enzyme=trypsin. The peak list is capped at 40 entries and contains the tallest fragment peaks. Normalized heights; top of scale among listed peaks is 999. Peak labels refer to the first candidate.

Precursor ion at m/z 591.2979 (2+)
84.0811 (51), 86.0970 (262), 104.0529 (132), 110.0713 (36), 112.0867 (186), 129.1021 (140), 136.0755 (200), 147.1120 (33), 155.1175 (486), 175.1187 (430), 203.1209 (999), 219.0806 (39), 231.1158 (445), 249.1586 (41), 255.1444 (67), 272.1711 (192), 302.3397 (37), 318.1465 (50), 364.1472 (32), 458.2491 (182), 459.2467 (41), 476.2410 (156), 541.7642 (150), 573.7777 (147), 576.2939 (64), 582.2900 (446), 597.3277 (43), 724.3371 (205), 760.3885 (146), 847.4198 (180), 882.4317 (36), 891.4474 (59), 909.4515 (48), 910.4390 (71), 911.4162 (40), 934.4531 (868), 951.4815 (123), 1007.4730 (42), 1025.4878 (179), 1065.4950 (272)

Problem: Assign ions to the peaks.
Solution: y1 = 175.1187, y2 = 272.1711, y3 = 458.2491, y7 = 951.4815, y7++ = 476.2410, y8++ = 541.7642, b2 = 231.1158, b3 = 318.1465, b6 = 724.3371, b7 = 910.4390, b8 = 1007.4730, y2-NH3 = 255.1444, y4-NH3 = 597.3277, y5-NH3 = 760.3885, y6-NH3 = 847.4198, y7-NH3 = 934.4531, y8-NH3 = 1065.4950, a2 = 203.1209, a7 = 882.4317, prec-H2O++ = 582.2900, MS internal = 219.0806, immonium M = 104.0529, immonium R-NH3 = 112.0867, immonium Y = 136.0755

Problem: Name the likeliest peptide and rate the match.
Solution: VMSSYRWPR
Probability: 99%

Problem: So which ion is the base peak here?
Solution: m/z 203.1209 is labelled a2, which refers to the first 2 residues (VM), charge 1+, minus CO.

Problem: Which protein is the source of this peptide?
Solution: Pancreatic alpha-amylase (AMY2A, P04746, Homo sapiens), residues 353 to 361; number of other genes with the same peptide: 2.